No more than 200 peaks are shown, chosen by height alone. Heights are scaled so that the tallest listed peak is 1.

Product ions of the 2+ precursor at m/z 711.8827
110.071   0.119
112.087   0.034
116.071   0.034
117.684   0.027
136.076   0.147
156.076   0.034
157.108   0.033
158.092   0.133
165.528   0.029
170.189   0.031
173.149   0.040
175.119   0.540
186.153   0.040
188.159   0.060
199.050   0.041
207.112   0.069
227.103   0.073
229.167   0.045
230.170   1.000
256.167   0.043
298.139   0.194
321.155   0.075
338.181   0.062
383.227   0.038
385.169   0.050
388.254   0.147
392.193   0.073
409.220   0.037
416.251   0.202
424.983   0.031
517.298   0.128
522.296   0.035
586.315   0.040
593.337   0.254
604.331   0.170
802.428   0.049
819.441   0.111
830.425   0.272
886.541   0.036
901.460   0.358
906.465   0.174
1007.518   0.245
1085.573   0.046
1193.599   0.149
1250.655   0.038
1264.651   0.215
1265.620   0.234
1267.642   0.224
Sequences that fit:
1) (tmt)-WTSPEAIAYR [99%]
Modifications: a TMT 6/10/11-plex tag on the N-terminus | Molecular formula: C63[13C]4H100N15[15N]O18 | Monoisotopic mass: 1421.7506 Da | Intensity explained: 75% | Bond coverage: 8 of 9 | Taxon: Homo sapiens
Matched peaks: y1 = 175.119, y2 = 338.181, y3 = 409.220, y4 = 522.296, y5 = 593.337, y7 = 819.441, y8 = 906.465, y9 = 1007.518, b1 = 416.251, b2 = 517.298, b3 = 604.331, b5 = 830.425, b6 = 901.460, b8 = 1085.573, y1-H2O = 157.108, y1-NH3 = 158.092, y2-NH3 = 321.155, y3-NH3 = 392.193, b3-H2O = 586.315, a1 = 388.254, a5 = 802.428, internal-PE = 227.103, internal-AIA = 256.167, internal-PEA = 298.139, immonium R-NH3 = 112.087, immonium Y = 136.076, tag ion = 230.170

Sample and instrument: The sample originates from Homo sapiens. Sample details: material: lysate mix of HEK293, K-562, HepG2 cells and placenta; method: kinobeads pull-down, TMT labelled. Enzymatic digestion was performed using trypsin.